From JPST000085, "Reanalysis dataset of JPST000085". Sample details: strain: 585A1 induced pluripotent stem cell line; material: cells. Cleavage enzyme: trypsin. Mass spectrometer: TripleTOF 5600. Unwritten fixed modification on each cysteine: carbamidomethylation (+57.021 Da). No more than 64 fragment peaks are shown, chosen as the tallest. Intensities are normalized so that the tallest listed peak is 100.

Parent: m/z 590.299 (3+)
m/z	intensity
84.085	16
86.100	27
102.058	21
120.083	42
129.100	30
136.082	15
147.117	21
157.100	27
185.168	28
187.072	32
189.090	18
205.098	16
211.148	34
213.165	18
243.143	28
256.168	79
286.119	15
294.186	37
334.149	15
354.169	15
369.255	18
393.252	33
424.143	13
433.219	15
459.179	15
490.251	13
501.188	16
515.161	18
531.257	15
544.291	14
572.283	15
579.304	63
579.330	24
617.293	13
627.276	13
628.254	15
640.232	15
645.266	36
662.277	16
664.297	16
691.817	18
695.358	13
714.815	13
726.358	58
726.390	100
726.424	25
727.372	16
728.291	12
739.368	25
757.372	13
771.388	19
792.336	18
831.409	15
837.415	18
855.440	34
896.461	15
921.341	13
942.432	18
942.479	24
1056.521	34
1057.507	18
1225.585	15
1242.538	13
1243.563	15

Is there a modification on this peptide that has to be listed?
The answer is no.

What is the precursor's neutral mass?
1767.875 Da [(m/z − 1.00728) × 3].

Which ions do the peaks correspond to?
86.100: imm(L/I)
120.083: imm(F)
147.117: y1
157.100: b2
256.168: b3
294.186: y2
369.255: b4
393.252: y3
579.330: y5
691.817: y13-H2O 2+
726.390: y6
757.372: y14 2+
837.415: y7-H2O
855.440: y7
896.461: b10-H2O
942.479: y8
1056.521: y9

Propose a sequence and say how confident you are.
GVVIGTGENSEFGEVFK (almost certain)

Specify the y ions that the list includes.
y1, y2, y3, y5, y6, y7, y8, y9 and y14.